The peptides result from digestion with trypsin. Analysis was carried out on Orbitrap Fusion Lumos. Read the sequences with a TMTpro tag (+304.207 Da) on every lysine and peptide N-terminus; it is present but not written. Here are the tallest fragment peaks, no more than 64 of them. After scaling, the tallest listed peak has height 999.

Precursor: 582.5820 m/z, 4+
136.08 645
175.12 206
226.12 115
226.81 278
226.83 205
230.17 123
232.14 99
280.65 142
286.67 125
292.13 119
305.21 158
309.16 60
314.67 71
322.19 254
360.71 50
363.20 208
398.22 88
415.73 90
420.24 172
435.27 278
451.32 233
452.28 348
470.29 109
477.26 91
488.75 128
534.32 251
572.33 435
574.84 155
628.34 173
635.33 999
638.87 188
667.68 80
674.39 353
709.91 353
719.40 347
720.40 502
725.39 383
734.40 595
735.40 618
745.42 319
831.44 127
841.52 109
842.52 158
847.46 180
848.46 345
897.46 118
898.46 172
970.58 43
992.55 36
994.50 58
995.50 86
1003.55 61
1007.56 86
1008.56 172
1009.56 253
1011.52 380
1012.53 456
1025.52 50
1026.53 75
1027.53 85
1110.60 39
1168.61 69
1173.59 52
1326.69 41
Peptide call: GFTRPTAIQAAAIPPALDGR
Probability: 0.90
Intensity explained: 20%
Bonds covered: 9 of 19
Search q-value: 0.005
Assigned peaks: y7 = 725.39 | b10^2 = 674.39 | b11^2 = 709.91 | b12^2 = 745.42 | y7^2 = 363.20 | y1 = 175.12 | b9^2 = 638.87 | y6 = 628.34 | tag ion = 305.21 | b8^2 = 574.84 | y2 = 232.14 | y6^2 = 314.67
Probable co-eluting peptide: DGTGVYQFHIFR [z=3] - y2 = 322.19 | y3 = 435.27 | b2 = 477.26 | y4 = 572.33 | b4 = 635.33 | y5 = 719.40 | b5 = 734.40 | y6 = 847.46 | b6 = 897.46 | b7 = 1025.52